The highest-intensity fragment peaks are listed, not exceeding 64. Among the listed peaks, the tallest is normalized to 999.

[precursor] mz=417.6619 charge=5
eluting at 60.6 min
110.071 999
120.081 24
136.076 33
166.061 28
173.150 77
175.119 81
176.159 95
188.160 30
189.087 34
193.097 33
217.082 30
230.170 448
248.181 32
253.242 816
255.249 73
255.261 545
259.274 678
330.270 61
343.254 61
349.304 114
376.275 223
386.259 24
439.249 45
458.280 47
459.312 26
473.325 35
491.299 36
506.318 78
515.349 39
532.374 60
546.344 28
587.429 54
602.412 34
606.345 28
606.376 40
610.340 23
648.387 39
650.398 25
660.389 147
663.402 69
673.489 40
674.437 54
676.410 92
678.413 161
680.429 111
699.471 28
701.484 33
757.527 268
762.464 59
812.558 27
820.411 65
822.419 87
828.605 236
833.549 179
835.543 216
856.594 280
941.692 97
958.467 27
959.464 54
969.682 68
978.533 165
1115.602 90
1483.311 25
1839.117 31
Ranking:
* (+229.16)-K(+229.16)IGVLHTDTEK(+229.16)R | 99%
Mods: a TMT 6/10/11-plex tag on the N-terminus, a TMT 6/10/11-plex tag on K1 and a TMT 6/10/11-plex tag on K11; Calculated mass: 2083.2722 Da; Share of listed intensity explained: 38%; Backbone bonds with an ion: 9 of 11; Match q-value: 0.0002; Protein: C1q domain-containing protein (MGAL_10B091355, A0A8B6CVW1); Protein positions: 110-121
Labelled peaks:
mz,ion
110.071,H immonium
230.170,cleaved tag
856.594,b4
757.527,b3
828.605,a4
978.533,y6
941.692,a5
1115.602,y7
175.119,y1
969.682,b5
532.374,y2
762.464,y4
587.429,b1
439.249,y5^2
515.349,y2-NH3

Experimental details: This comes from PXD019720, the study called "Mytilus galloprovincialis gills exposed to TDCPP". Species sampled: Mytilus galloprovincialis. Recorded for this sample: run type: fraction series; material: gills; mixed conditions: control, solvent control (acetone) and TDCPP 10 µg/L at 7 and 28 days; extract: high pH reversed-phase peptide fraction; fraction: fraction 7. The proteins were cleaved with trypsin. Analysis was carried out on LTQ Orbitrap Elite.